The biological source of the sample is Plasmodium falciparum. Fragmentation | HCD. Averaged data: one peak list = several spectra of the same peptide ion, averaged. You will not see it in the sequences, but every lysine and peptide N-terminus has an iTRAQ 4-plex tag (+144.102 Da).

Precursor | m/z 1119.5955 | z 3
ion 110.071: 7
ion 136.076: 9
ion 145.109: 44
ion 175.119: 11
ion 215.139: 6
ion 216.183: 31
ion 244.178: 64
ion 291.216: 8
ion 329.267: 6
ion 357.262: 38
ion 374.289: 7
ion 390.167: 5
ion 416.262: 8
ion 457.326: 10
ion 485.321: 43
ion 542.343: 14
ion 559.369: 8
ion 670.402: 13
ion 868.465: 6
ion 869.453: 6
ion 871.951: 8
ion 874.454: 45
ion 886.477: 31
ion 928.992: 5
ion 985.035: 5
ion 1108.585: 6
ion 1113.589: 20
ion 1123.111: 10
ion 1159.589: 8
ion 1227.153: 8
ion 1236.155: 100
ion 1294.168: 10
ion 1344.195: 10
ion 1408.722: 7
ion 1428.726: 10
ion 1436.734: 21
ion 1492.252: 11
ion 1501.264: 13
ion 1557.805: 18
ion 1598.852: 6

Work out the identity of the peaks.
imm(Y) 136.08, cleaved tag 145.11, y_1 175.12, a_1 216.18, b_1 244.18, a_2 329.27, b_2 357.26, int. PEY 390.17, y_4 416.26, a_3 457.33, b_3 485.32, b_4 542.34, b_5 670.40, b_7-H2O 868.47, b_7-NH3 869.45, y_16²⁺ 871.95, y_8 874.45, b_7 886.48, y_18²⁺ 985.04, parent-H2O³⁺ 1113.59, y_20²⁺ 1123.11, y_11 1159.59, y_22-H2O²⁺ 1227.15, y_22²⁺ 1236.16, y_24²⁺ 1344.20, y_26²⁺ 1436.73, y_27-NH3²⁺ 1492.25, y_14 1557.81

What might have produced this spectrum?
VIQGQTDPEYLLLGQRLEGLDTGWNALGR, 99%